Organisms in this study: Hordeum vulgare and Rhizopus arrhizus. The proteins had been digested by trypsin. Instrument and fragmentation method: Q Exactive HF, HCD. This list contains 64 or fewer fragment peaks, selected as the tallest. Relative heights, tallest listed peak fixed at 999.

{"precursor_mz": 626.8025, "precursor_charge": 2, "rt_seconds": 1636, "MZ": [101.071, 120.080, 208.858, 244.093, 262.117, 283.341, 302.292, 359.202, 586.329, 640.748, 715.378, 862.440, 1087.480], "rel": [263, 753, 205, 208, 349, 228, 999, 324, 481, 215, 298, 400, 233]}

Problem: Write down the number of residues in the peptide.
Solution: It has 11 residues.

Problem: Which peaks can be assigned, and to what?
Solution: {"y3 +PSR": 359.202, "y6 +GAV": 586.329, "y7 +E": 715.378, "y8 +F": 862.440, "b2 +FN": 262.117, "int(NE)": 244.093, "F immonium": 120.080}

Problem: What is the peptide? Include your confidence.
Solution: FNEFEGAVPSR
Confidence: 0.99
Also possible: nothing close

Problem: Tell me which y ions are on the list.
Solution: y3, y6, y7 and y8.

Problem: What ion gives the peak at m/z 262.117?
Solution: m/z 262.117 corresponds to b2, i.e. the first 2 residues (FN), charge 1+.

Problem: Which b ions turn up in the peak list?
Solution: b2.

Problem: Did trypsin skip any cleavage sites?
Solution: No, none.